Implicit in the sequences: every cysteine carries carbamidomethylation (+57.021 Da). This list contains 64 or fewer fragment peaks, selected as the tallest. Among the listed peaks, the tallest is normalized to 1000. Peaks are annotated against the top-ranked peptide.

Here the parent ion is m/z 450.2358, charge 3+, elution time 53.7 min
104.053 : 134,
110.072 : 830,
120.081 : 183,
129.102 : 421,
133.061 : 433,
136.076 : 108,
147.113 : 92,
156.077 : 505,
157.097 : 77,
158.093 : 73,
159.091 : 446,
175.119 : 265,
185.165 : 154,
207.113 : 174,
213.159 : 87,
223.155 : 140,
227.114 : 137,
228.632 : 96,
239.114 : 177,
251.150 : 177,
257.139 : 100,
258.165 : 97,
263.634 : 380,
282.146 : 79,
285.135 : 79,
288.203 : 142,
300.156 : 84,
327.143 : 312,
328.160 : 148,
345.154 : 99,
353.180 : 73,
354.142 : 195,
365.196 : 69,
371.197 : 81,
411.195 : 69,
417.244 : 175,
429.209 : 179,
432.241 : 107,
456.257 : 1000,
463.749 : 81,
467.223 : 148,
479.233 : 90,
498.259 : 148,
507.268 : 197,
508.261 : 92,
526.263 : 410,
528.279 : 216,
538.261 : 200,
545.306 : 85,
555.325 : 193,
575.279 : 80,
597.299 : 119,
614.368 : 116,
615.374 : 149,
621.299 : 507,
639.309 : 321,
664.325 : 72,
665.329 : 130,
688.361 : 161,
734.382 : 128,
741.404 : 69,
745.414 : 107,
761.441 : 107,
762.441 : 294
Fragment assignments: y1 +H (156.077), y2 +A (227.114), y3 +T (328.160), y4 +T (429.209), y5 +P (526.263), y5++ (263.634), y6 +A (597.299), b2 +TH (239.114), b3 +D (354.142), b4 +L (467.223), b5 +A (538.261), b6 +T (639.309), y4-H2O (411.195), b6-H2O (621.299), b7-H2O (734.382), int(DLA) (300.156), imm. H (110.072)
Candidates, best first:
* THDLATIAPTTAH	99%
Chemical formula: C58H93N17O20; Mass error: +5.4 ppm; Explained intensity: 37%; Bonds covered: 11 of 12; Termini: one end was not made by the enzyme

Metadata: Protein cleavage by trypsin. Frag. method: HCD.